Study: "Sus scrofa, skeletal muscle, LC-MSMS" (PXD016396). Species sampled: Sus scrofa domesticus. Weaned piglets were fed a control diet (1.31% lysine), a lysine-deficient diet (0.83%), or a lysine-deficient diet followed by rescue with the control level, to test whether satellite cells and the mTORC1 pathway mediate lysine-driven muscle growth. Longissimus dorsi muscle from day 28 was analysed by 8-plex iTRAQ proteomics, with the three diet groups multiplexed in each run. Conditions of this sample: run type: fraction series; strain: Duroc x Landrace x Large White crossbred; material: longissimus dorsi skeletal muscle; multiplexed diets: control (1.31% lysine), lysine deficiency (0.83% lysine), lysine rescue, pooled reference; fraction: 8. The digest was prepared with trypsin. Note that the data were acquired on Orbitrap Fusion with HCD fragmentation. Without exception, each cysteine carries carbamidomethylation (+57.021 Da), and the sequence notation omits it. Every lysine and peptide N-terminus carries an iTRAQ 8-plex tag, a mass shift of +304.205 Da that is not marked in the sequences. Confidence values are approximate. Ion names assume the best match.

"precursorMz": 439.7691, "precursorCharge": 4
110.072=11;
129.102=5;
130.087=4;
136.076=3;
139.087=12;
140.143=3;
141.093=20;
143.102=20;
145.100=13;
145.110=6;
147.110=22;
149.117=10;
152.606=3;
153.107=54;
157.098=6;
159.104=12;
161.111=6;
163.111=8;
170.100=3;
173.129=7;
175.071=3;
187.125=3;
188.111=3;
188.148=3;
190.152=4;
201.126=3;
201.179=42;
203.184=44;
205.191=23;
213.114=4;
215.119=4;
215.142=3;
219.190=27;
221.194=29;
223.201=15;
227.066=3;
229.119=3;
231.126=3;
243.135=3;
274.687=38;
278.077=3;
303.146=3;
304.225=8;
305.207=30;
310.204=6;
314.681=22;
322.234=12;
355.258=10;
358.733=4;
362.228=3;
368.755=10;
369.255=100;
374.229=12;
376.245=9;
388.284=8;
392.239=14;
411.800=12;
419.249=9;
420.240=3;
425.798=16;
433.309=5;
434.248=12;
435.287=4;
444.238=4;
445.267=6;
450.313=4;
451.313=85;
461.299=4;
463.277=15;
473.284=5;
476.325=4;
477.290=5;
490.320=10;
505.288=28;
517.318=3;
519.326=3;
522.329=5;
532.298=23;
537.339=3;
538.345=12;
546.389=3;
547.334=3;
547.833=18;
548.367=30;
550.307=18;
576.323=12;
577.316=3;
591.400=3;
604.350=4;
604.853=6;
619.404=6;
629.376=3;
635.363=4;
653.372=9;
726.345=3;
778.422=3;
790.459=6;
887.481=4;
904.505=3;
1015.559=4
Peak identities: 451.313 [y1], 548.367 [y2], 274.687 [y2++], 369.255 [b1++], 425.798 [b2++], 490.320 [b3++], 547.833 [b4++], 604.853 [b5++], 305.207 [cleaved tag]
Match: KLEDNPK
Chance of being right: 0.98
Modifications: only the fixed ones | Monoisotopic mass: 1755.0659 Da | Error: -10.6 ppm | Share of listed intensity explained: 29% | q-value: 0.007 | Order not fixed by the main ion series: none